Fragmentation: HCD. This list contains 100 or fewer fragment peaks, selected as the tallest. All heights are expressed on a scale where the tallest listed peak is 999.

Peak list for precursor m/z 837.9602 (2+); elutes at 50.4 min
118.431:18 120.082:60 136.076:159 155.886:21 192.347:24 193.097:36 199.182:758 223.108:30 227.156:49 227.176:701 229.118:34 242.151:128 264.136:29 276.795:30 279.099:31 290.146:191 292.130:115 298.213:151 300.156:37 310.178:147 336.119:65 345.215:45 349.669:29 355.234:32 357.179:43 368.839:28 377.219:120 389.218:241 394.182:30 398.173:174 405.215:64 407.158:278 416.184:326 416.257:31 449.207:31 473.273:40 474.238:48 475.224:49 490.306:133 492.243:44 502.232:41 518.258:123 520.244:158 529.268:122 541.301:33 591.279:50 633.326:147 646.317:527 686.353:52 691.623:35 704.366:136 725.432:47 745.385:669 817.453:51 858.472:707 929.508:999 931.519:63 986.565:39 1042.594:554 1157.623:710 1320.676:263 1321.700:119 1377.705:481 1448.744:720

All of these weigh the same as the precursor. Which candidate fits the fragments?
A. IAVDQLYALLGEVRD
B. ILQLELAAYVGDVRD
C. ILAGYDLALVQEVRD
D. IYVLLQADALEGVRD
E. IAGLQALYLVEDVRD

C (ILAGYDLALVQEVRD). Counting the matched b and y ions gives 3 for A, 6 for B, 17 for C, 2 for D and 5 for E.

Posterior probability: 99%
Assignments: 929.508 (y8); 199.182 (a2); 1448.744 (y13); 1157.623 (y10); 858.472 (y7); 227.176 (b2); 745.385 (y6); 1042.594 (y9); 646.317 (y5); 1377.705 (y12); 407.158 (int AGYD); 1320.676 (y11); 389.218 (y3); 290.146 (y2); 136.076 (imm Y); 298.213 (b3); 633.326 (b6); 242.151 (int LAG); 518.258 (y4); 292.130 (int AGY); 336.119 (int GYD); 405.215 (int LAGY); 817.453 (b8); 357.179 (int VQE); 300.156 (int DLA); 229.118 (int DL); 355.234 (b4); 279.099 (int YD); 449.207 (int GYDL)